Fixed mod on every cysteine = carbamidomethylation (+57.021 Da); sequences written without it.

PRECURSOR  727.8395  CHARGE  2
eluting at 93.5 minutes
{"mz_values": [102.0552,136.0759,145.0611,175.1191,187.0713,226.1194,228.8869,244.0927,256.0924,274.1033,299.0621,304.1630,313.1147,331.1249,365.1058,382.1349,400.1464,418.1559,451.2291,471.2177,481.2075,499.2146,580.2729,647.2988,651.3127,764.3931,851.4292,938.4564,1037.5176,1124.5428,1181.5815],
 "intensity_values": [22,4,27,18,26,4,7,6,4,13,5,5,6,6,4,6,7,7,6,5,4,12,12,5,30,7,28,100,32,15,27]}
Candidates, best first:
#1 SGEGSVSSLAEFER, confident
Mods: none
Intensity explained: 88%
Bonds covered: 12 of 13
Stretches of unproven order: S1-G2
Ion assignments: y1 +R (175.1191), y2 +E (304.1630), y3 +F (451.2291), y4 +E (580.2729), y5 +A (651.3127), y6 +L (764.3931), y7 +S (851.4292), y8 +S (938.4564), y9 +V (1037.5176), y11 +GS (1181.5815), b2 +SG (145.0611), b3 +E (274.1033), b4 +G (331.1249), b5 +S (418.1559), y12-NH3++ (647.2988), b3-H2O (256.0924), b4-H2O (313.1147), b5-H2O (400.1464), b6-H2O (499.2146), GE internal (187.0713), GEG internal (244.0927), imm. E (102.0552)

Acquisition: organism=Caenorhabditis elegans. Peptides were produced with trypsin as the protease. MS2 spectra: HCD, acquired on Q Exactive HF.